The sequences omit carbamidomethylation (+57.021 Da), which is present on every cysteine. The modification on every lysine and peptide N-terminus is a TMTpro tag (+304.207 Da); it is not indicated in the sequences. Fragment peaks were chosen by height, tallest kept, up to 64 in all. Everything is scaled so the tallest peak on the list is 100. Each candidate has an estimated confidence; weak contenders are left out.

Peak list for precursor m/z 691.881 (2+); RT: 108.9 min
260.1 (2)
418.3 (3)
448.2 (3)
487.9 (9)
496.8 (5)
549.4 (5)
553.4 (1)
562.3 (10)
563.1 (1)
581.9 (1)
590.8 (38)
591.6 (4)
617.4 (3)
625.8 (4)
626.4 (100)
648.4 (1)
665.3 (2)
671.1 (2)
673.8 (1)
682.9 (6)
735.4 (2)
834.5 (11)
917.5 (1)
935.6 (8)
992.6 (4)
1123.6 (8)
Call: LTSEVTGMGAL (prob. 0.99)
Calculated mass: 1381.7448 Da
Bonds covered: 6 of 10
Neutral mass: 1381.747 Da
Peak identities: {"260.1": "y3", "448.2": "y5", "549.4": "y6", "418.3": "b1", "735.4": "b4", "834.5": "b5", "935.6": "b6", "992.6": "b7", "1123.6": "b8", "917.5": "b6-H2O", "682.9": "p-H2O++"}

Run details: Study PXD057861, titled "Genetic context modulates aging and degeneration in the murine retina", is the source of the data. The sample derives from Mus musculus. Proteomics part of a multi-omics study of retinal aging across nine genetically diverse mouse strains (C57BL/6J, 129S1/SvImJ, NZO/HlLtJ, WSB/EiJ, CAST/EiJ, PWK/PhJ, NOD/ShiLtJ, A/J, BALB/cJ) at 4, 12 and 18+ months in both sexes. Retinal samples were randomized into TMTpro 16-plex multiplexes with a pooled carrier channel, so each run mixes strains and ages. Conditions of this sample: material: retina; mixed conditions: nine mouse strains at 4, 12 and 18 months, both sexes, plus pooled carrier channel. The sample was digested using trypsin. These are CID spectra acquired on Orbitrap Eclipse. MS2 resolution: low (0.5 m/z tolerance).